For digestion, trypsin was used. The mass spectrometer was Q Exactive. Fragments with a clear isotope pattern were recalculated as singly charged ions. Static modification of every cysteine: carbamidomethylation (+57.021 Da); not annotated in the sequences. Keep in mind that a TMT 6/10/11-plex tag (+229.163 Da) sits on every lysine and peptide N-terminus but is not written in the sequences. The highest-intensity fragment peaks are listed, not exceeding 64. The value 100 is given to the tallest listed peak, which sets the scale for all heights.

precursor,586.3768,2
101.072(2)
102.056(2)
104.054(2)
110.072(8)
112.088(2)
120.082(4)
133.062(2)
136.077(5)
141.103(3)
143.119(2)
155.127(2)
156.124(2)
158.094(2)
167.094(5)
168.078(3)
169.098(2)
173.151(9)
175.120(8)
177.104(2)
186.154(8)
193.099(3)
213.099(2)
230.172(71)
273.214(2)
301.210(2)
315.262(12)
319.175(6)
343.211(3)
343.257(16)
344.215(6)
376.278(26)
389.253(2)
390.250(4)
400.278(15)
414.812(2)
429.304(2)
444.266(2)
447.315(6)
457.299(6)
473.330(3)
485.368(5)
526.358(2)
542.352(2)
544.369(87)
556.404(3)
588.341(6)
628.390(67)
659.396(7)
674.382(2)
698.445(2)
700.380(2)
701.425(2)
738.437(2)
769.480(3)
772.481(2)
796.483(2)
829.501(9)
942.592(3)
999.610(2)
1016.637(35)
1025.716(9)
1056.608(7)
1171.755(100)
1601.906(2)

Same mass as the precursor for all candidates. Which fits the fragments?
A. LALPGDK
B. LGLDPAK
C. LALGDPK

B, i.e. LGLDPAK.

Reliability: 99%
Peak identities:
mz,ion
376.278,y1 +K
447.315,y2 +A
544.369,y3 +P
659.396,y4 +D
772.481,y5 +L
829.501,y6 +G
343.257,b1 +L
400.278,b2 +G
628.390,b4 +LD
796.483,b6 +PA
429.304,y2-18
526.358,y3-18
315.262,a1
485.368,a3
1171.755,prec
141.103,internal PA-28
169.098,internal PA
230.172,cleaved tag